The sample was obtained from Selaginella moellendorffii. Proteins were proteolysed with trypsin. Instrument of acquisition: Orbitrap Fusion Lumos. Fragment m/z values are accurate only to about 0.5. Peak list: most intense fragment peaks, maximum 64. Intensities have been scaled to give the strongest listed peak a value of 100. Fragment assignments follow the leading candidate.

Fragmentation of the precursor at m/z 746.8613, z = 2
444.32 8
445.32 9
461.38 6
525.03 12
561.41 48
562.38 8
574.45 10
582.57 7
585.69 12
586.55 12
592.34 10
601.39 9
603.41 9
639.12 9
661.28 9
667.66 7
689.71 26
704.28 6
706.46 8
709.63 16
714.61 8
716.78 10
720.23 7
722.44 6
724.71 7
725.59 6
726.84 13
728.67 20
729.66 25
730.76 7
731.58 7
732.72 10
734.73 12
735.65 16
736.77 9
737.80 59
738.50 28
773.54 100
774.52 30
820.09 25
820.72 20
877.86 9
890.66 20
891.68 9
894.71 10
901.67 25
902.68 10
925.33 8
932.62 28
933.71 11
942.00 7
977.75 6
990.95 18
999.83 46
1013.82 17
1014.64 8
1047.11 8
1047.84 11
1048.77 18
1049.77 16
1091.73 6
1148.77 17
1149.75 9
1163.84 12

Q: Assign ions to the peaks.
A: 561.41 y(5), 773.54 y(7) +PD, 901.67 y(8) +K, 1048.77 y(9) +F, 525.03 y(9)++, 1163.84 y(10) +D, 582.57 y(10)++, 639.12 y(11)++ +I, 689.71 y(12)++ +T, 445.32 b(4), 592.34 b(5) +F, 932.62 b(8) +KPD, 574.45 b(5)-H2O, 737.80 p-H2O++, 562.38 y(5) isotope, 774.52 y(7) isotope, 902.68 y(8) isotope, 933.71 b(8) isotope

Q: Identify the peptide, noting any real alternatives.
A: DTIDFKPDTGPMR
Conf.: secure
Other possibilities: none